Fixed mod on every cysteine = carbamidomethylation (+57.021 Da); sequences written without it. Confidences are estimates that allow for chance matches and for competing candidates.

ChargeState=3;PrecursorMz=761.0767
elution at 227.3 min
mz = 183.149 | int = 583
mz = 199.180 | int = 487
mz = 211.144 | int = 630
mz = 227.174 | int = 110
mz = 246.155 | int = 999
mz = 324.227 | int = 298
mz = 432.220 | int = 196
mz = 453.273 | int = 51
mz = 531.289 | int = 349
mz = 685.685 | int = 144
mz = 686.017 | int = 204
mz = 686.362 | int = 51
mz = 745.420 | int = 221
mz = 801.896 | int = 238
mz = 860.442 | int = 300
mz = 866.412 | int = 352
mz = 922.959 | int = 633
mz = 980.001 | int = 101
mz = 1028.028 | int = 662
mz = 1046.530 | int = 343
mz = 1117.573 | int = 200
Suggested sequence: LLPLLEGGENKAWDTLVADAR
Assignment confidence: near certain
Modifications: none
Elemental formula: C102H165N27O32
Explained intensity: 98%
Cleavages seen: 12 of 20
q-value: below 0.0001
Organism: Pseudomonas putida
Fragment annotation: y2 = 246.16, y19^2 = 1028.03, y17^2 = 922.96, int LP = 211.14, int LP-CO = 183.15, a2 = 199.18, y16^2 = 866.41, y5 = 531.29, y9 = 1046.53, y8 = 860.44, b3 = 324.23, y15^2 = 801.90, y7 = 745.42, y19^3+i = 686.02, y10 = 1117.57, y4 = 432.22, y19^3 = 685.69, b2 = 227.17, int PLLE = 453.27

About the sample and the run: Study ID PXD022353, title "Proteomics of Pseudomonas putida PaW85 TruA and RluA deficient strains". Source organism: Pseudomonas putida KT2440. Cells grown in M9 glucose + casamino acids to mid-log (OD580 ~1.0); whole-cell proteome trypsin digested; label-free LC-MS/MS on Agilent 1200 nanoLC with LTQ Orbitrap XL; MaxQuant/Perseus quantification. The sample: strain: PaW85 (KT2440 isogenic); material: whole cells; genotype: rluA deletion; medium: M9 glucose + casamino acids; time: mid-log phase. Enzymatic digestion was performed using trypsin. The instrument used was LTQ Orbitrap XL.